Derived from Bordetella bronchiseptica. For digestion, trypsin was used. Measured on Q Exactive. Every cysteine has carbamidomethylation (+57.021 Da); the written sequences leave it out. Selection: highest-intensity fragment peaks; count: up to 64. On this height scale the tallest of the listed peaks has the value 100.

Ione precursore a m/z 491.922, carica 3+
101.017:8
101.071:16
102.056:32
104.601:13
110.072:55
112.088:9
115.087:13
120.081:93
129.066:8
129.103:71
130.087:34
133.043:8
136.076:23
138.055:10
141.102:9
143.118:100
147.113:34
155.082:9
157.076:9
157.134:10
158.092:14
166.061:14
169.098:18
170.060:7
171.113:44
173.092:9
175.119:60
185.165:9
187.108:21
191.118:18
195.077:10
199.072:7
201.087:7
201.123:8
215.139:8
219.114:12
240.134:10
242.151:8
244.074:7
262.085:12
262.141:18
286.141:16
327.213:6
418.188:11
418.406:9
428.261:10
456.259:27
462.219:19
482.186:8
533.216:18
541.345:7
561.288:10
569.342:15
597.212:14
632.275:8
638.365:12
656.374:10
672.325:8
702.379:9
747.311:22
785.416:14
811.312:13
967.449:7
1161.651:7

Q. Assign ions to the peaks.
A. y1 +K 147.113, y2 +D 262.141, y4 +AE 462.219, y5 +V 561.288, b3 +RVA 327.213, b4 +E 456.259, b5 +L 569.342, b6 +S 656.374, b7 +E 785.416, y1-H2O 129.103, y1-NH3 130.087, y6-NH3 672.325, b2-NH3²⁺ 120.081, b6-H2O 638.365, a4 428.261, a5 541.345, Q immonium 101.071, E immonium 102.056, R-NH3 immonium 112.088

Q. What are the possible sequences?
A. RVAELSEQVAEDK (prob. 0.99)
Probable co-eluting peptide: GLDVDM(+15.99)CR (2+), giving b2 171.113, y1 175.119, b3 286.141, y3 482.186, y4 597.212, y6 811.312